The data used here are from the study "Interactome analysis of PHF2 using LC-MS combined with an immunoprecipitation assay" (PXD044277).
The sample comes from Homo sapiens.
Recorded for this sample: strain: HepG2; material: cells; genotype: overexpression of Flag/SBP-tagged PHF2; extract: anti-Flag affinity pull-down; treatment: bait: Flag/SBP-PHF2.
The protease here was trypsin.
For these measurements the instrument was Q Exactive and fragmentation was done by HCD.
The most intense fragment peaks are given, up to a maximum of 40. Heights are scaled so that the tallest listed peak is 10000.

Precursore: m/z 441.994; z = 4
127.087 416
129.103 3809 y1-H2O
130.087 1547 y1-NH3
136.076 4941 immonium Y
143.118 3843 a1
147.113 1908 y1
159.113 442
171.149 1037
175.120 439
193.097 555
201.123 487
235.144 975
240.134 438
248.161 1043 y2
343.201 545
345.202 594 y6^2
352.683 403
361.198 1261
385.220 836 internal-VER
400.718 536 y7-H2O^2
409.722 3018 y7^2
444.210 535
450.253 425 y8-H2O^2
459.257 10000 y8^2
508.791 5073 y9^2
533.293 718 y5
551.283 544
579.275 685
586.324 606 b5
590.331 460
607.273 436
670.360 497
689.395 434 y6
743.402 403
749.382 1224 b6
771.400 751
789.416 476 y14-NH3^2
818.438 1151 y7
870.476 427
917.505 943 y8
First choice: (cam)-LKETGYVVERPSTTK (0.55); else LKE(cam)TGYVVERPSTTK (0.10); else LK(cam)ETGYVVERPSTTK (0.10); else another sequence or form (0.25)